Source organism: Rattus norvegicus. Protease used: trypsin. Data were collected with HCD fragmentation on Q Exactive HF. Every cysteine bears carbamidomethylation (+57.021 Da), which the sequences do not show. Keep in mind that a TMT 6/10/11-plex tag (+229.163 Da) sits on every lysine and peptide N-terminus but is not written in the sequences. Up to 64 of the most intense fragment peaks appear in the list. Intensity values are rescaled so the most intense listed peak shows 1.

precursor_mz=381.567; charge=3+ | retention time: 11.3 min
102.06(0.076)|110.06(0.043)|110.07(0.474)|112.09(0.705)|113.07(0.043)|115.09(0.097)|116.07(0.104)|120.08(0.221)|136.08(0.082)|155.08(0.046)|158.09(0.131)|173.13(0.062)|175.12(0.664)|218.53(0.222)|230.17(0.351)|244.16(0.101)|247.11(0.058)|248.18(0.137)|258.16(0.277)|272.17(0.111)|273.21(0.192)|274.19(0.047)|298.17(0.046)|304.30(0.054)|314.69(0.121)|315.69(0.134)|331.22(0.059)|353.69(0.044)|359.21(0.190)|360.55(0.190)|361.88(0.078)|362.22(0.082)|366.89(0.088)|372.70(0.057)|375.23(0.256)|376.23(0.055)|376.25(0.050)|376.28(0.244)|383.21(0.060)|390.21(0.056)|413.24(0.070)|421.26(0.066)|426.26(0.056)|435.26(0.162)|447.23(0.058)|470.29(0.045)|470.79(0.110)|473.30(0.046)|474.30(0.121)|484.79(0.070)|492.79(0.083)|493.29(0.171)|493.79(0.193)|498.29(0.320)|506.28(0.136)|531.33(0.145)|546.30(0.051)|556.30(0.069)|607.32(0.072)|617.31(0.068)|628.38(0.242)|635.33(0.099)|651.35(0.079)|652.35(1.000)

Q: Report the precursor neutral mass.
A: 1141.679 Da [(m/z − 1.00728) × 3].

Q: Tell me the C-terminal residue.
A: It is arginine (R).

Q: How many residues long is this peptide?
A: 8 residues in total.

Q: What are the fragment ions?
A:
ion	m/z
immonium E	102.06
immonium R-NH3	112.09
internal PG	155.08
y1-NH3	158.09
y1	175.12
whole tag	230.17
b2 2+	258.16
y2	274.19
b3-NH3 2+	298.17
y6 2+	314.69
a1	331.22
b1	359.21
y3	375.23
b6-H2O 2+	426.26
b6 2+	435.26
y4	474.30
b7 2+	484.79
b2-NH3	498.29
y5	531.33
y6	628.38

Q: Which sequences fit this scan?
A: ERPGVTVR (confident)